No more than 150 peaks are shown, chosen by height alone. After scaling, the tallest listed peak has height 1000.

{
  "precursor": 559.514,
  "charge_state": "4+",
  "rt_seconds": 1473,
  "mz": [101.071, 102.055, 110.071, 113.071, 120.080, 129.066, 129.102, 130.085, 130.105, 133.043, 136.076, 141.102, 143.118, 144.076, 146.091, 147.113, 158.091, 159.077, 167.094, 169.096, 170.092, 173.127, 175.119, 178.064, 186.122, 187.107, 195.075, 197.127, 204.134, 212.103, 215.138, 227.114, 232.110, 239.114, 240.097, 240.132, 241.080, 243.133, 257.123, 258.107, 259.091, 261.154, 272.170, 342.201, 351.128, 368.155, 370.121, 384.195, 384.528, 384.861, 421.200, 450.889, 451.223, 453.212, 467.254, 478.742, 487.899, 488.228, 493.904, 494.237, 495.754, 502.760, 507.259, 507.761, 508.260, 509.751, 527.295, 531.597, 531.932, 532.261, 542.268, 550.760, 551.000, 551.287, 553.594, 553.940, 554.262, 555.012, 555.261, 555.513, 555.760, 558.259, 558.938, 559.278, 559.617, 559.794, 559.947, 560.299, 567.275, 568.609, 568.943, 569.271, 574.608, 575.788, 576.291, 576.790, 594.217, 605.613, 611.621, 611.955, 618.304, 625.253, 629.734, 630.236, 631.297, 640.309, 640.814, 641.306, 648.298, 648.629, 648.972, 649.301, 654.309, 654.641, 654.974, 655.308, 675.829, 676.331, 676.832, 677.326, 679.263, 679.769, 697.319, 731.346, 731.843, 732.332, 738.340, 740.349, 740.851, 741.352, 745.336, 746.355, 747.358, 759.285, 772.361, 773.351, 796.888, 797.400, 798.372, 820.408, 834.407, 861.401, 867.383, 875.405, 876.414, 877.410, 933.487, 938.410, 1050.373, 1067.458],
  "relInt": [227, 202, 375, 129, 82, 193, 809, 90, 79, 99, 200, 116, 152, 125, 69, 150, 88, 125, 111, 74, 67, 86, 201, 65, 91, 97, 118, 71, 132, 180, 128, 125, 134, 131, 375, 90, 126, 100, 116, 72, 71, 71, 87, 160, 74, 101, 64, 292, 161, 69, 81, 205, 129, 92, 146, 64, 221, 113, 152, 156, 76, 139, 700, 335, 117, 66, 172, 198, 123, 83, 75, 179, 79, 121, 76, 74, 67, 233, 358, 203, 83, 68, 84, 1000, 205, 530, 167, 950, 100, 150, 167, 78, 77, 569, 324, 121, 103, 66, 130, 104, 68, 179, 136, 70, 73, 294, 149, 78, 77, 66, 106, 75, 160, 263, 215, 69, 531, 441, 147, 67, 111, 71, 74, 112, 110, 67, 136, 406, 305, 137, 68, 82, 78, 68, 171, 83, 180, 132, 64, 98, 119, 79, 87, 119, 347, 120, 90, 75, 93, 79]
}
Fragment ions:
  175.119 y(1) +R
  272.170 y(2) +P
  527.295 y(5) +PSA
  342.201 y(6) 2+ +R
  478.742 y(9) 2+ +TGD
  507.259 y(10) 2+ +G
  575.788 y(11) 2+ +H
  384.195 y(11) 3+
  640.309 y(12) 2+ +E
  675.829 y(13) 2+ +A
  450.889 y(13) 3+
  740.349 y(14) 2+ +E
  493.904 y(14) 3+
  796.888 y(15) 2+ +L
  531.597 y(15) 3+
  861.401 y(16) 2+ +E
  574.608 y(16) 3+
  257.123 b(2) +QQ
  158.091 y(1)-NH3
  567.275 y(11)-NH3 2+
  631.297 y(12)-H2O 2+
  731.346 y(14)-H2O 2+
  239.114 b(2)-H2O
  240.097 b(2)-NH3
  368.155 b(3)-NH3
  625.253 b(5)-H2O
  738.340 b(6)-H2O
  867.383 b(7)-H2O
  938.410 b(8)-H2O
  1067.458 b(9)-H2O
  101.071 a(1)
  555.012 prec-H2O 4+
  555.261 prec-NH3 4+
  141.102 int(AP-CO)
  159.077 int(GT)
  169.096 int(AP)
  215.138 int(EL-CO)
  241.080 int(EE-H2O)
  243.133 int(EL)
  258.107 int(QE)
  259.091 int(EE)
  102.055 E immonium
  110.071 H immonium
  384.528 y(11) 3+ 13C
  384.861 y(11) 3+ 13C2
  451.223 y(13) 3+ 13C
  494.237 y(14) 3+ 13C
  507.761 y(10) 2+ 13C
  508.260 y(10) 2+ 13C2
  531.932 y(15) 3+ 13C
  555.513 prec-NH3 4+ 13C
  555.760 prec-NH3 4+ 13C2
  576.291 y(11) 2+ 13C
  576.790 y(11) 2+ 13C2
  640.814 y(12) 2+ 13C
  676.331 y(13) 2+ 13C
  676.832 y(13) 2+ 13C2
  731.843 y(14)-H2O 2+ 13C
  740.851 y(14) 2+ 13C
  741.352 y(14) 2+ 13C2
Proposed peptide: QQQEELEAEHGTGDRPSAPR
Confidence: 99%
Mods: none; Calculated monoisotopic mass: 2234.0312 Da; Matched intensity: 47%; Cleavages seen: 13 of 19; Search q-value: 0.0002; Protein match: Bystin like (BYSL, F6RNL5); Residues: 64-83; Neutral mass: 2234.027 Da

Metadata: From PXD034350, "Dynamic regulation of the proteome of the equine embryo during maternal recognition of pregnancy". The sample under study is from Equus caballus. Experimental condition: material: embryo (conceptus). Proteolysis was carried out with trypsin. MS2 spectra: HCD, acquired on Q Exactive HF.